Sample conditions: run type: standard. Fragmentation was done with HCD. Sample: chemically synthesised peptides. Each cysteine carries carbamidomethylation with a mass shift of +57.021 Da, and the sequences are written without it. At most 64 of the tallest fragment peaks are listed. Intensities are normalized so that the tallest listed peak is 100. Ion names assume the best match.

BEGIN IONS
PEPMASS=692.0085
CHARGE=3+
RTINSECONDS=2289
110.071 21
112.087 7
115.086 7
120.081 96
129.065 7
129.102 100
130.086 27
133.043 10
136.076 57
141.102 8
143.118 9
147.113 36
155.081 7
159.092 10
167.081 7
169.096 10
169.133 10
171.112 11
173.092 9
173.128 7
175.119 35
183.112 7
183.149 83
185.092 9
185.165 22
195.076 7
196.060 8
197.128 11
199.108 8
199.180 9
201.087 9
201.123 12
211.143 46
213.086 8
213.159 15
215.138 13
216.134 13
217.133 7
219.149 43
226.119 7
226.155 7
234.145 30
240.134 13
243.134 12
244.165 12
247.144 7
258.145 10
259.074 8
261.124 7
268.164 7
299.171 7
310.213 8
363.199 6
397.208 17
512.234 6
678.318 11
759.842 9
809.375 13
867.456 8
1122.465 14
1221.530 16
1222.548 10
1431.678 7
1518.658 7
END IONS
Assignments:
147.113 → y1
234.145 → y2
397.208 → y3
199.108 → y3^2+
512.234 → y4
1518.658 → y13
759.842 → y13^2+
809.375 → y14^2+
247.144 → b2
129.102 → y1-H2O
130.086 → y1-NH3
216.134 → y2-H2O
867.456 → b8-H2O
219.149 → a2
310.213 → VPI internal
112.087 → imm(R-NH3)
120.081 → imm(F)
136.076 → imm(Y)
Rank 1: FVPIVAEEDGRYSVDYSK
Reliability: 90%
Alternatives: nothing close
Molecular formula: C94H140N22O31
Precursor mass error: -0.9 ppm
Matched intensity: 46%
Observed mass: 2073.004 Da
Residues the ladder does not order: F1-V2, P3-I4, A6-V14